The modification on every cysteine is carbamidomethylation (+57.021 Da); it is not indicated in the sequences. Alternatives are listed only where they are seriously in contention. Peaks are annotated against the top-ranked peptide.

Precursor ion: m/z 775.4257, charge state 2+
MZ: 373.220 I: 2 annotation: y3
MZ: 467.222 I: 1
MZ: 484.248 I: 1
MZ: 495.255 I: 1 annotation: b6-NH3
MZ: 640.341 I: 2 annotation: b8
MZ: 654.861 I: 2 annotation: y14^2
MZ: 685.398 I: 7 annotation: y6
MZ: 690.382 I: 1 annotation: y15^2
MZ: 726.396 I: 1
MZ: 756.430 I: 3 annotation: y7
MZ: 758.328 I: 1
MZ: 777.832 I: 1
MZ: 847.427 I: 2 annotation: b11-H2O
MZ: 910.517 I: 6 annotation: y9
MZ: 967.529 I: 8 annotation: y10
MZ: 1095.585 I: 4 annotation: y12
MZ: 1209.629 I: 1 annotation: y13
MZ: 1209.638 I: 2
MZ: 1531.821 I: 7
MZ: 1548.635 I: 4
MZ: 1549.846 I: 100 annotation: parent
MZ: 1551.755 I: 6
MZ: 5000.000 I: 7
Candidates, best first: {"VAAVNGAGPGAPSKPTR": 0.99}
PTMs: none; Share of listed intensity explained: 81%; Backbone bonds with an ion: 9 of 16; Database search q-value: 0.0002

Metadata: Species sampled: Adineta vaga. The sample: material: whole animal soluble protein extract. Proteolytic enzyme: trypsin. Acquisition instrument: timsTOF Pro.